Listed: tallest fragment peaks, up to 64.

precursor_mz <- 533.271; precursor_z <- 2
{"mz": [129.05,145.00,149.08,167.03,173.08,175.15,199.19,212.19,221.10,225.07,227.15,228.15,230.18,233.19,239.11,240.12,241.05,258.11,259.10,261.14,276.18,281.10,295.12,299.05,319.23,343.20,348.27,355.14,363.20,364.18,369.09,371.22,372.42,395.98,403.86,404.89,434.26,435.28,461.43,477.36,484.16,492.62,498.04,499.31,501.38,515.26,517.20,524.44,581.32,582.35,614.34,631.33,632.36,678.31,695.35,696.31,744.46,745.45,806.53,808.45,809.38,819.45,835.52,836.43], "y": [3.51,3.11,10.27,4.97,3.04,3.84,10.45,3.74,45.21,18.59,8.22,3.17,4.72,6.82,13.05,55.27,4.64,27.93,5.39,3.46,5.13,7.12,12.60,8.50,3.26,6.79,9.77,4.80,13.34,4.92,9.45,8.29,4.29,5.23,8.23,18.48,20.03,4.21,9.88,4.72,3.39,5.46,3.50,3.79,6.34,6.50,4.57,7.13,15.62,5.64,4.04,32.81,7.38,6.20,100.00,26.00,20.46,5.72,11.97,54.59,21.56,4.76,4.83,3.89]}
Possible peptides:
  GSIINM(ox)ASTR 99%
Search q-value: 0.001 | Taxon: Ruminiclostridium cellulolyticum | Observed mass: 1064.527 Da
Ions assigned: 695.35 is y6; 240.12 is b3-H2O; 808.45 is y7; 258.11 is b3; 696.31 is y6 13C; 809.38 is y7 13C; 434.26 is y4; 404.89 is y7^2+; 581.32 is y5; 363.20 is y3; 461.43 is y8^2+; 348.27 is y6^2+; 371.22 is b4; 632.36 is b6; 343.20 is a4; 678.31 is y6-NH3; 582.35 is y5 13C; 276.18 is y2; 230.18 is a3; 435.28 is y4 13C; 614.34 is b6-H2O; 175.15 is y1; 145.00 is b2

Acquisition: Sample details: organism: Ruminiclostridium cellulolyticum + Desulfovibrio vulgaris + Methanospirillum hungatei + Methanosaeta concilii; strain: H10 + Hildenborough + JF-1 + GP6; material: cells (quad-culture cell pellet); medium: modified VM medium with 10 g/L cellulose. The protease used was trypsin. Measured on LTQ Orbitrap Elite (HCD). Fragments were measured at unit resolution, so match them within 0.5 m/z.